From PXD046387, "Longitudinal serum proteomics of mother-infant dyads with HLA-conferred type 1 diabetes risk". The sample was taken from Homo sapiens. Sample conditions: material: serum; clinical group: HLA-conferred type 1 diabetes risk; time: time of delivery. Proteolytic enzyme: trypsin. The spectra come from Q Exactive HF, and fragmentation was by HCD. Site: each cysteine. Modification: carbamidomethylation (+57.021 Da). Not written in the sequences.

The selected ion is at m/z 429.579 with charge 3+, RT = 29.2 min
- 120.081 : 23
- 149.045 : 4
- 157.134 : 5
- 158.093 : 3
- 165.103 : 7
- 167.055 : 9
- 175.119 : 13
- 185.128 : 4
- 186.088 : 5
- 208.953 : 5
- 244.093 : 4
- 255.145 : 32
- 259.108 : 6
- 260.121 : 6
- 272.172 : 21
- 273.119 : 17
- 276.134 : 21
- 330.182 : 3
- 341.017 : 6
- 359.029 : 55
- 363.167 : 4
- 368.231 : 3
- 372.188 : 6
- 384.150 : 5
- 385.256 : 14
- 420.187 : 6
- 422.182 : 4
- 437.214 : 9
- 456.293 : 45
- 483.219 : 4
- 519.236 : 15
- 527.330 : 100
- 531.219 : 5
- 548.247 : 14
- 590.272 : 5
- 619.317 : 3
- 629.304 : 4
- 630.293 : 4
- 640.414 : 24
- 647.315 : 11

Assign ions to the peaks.
120.081 → immonium F
157.134 → LA-CO internal
158.093 → y1-NH3
175.119 → y1
185.128 → LA internal
186.088 → GQ internal
255.145 → y2-NH3
259.108 → b2-NH3
272.172 → y2
273.119 → QSG internal
276.134 → b2
363.167 → b3
368.231 → y3-NH3
372.188 → SGQV internal
385.256 → y3
420.187 → b4
456.293 → y4
527.330 → y5
531.219 → b5-NH3
548.247 → b5
619.317 → a6
629.304 → b6-H2O
630.293 → b6-NH3
640.414 → y6
647.315 → b6

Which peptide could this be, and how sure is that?
#1 FQSGQVLAALPR (near certain, 99%)

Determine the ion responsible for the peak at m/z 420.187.
The annotation at m/z 420.187 is b4, which stands for the first 4 residues (FQSG), charge 1+.